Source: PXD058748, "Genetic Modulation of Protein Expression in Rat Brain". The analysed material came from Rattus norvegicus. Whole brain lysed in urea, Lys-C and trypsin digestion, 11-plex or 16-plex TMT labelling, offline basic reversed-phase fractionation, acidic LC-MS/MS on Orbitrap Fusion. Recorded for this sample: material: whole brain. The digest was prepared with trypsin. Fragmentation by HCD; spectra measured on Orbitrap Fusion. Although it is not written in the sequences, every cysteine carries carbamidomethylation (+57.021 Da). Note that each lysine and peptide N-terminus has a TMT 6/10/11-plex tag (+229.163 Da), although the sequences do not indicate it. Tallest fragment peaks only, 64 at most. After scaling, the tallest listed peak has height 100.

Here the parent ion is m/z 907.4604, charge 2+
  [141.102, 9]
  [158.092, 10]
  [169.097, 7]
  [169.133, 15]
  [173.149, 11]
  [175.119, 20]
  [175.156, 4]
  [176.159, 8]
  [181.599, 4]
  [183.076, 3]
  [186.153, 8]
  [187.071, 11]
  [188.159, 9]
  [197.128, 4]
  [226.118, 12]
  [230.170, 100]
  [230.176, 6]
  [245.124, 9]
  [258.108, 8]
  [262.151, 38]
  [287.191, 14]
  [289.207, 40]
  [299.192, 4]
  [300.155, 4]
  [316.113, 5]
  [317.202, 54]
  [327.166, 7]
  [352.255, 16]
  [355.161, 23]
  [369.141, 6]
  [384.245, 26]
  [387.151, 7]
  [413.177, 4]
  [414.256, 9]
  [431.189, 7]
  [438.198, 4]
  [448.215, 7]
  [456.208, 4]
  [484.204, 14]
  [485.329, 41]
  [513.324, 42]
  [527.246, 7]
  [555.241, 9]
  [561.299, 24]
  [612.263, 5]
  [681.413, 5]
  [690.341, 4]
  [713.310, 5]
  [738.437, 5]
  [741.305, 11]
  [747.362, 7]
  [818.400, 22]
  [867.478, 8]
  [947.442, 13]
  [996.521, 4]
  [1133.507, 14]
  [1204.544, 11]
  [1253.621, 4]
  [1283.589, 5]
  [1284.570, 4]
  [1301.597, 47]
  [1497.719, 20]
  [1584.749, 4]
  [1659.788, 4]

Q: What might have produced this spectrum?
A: SPVPAGEEAGELGESR (0.99)

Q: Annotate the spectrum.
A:
  175.119 y1
  262.151 y2
  448.215 y4
  561.299 y5
  690.341 y6
  747.362 y7
  818.400 y8
  947.442 y9
  1133.507 y11
  1204.544 y12
  1301.597 y13
  1497.719 y15
  317.202 b1
  414.256 b2
  513.324 b3
  681.413 b5
  738.437 b6
  867.478 b7
  996.521 b8
  1253.621 b11
  158.092 y1-NH3
  245.124 y2-NH3
  431.189 y4-NH3
  1283.589 y13-H2O
  1284.570 y13-NH3
  289.207 a1
  485.329 a3
  141.102 int(PA-CO)
  169.097 int(PA)
  169.133 int(PV-CO)
  187.071 int(GE)
  197.128 int(PV)
  226.118 int(PAG)
  258.108 int(AGE)
  300.155 int(GEL)
  316.113 int(GEE)
  355.161 int(PAGE)
  387.151 int(AGEE)
  484.204 int(PAGEE)
  555.241 int(PAGEEA)
  230.170 intact tag